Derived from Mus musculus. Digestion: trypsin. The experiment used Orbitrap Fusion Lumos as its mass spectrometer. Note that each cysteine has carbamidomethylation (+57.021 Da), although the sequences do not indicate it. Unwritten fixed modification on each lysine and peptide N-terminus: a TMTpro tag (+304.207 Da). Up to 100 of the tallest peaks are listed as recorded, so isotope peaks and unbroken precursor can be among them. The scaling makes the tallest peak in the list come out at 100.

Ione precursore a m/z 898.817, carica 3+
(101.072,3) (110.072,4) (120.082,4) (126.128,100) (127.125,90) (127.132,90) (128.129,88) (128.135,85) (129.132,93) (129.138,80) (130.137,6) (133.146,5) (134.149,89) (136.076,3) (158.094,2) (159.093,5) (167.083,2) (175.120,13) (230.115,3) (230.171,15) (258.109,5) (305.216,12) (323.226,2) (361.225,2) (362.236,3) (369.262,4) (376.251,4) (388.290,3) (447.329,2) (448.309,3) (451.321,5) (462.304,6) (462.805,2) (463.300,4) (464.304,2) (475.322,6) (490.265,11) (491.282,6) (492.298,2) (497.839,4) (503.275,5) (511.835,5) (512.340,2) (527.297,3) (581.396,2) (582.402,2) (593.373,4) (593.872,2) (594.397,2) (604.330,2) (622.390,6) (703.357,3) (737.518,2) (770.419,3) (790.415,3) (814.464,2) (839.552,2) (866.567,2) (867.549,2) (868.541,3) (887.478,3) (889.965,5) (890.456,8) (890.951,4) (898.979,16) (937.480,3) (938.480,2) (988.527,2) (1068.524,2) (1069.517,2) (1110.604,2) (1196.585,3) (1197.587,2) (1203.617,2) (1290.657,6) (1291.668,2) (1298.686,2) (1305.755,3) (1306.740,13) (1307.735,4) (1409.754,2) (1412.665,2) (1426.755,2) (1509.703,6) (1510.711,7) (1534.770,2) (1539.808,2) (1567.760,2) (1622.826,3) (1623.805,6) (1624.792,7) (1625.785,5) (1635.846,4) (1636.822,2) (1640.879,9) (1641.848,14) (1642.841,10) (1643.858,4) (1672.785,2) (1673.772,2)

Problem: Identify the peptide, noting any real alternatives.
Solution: KWVYPSEQMFWNAMLR, confident, 99%

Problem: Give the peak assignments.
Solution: 101.072 Q immonium, 120.082 F immonium, 126.128 reporter ion, 127.125 reporter ion, 127.132 reporter ion, 128.129 reporter ion, 128.135 reporter ion, 129.132 reporter ion, 129.138 reporter ion, 130.137 reporter ion, 133.146 reporter ion, 134.149 reporter ion, 136.076 Y immonium, 158.094 y1-NH3, 159.093 W immonium, 175.120 y1, 305.216 intact tag, 369.262 b1++, 462.304 b2++, 462.805 b2++ isotope, 511.835 b3++, 512.340 b3++ isotope, 593.373 b4++, 593.872 b4++ isotope, 604.330 y5, 737.518 b1, 790.415 y6, 937.480 y7, 938.480 y7 isotope, 1068.524 y8, 1196.585 y9, 1197.587 y9 isotope, 1412.665 y11, 1509.703 y12, 1510.711 y12 isotope, 1672.785 y13

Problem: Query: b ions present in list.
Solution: b1, b2, b3 and b4.

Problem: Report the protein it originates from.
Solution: Holocytochrome c-type synthase (Hccs, P53702), residues 121 to 136.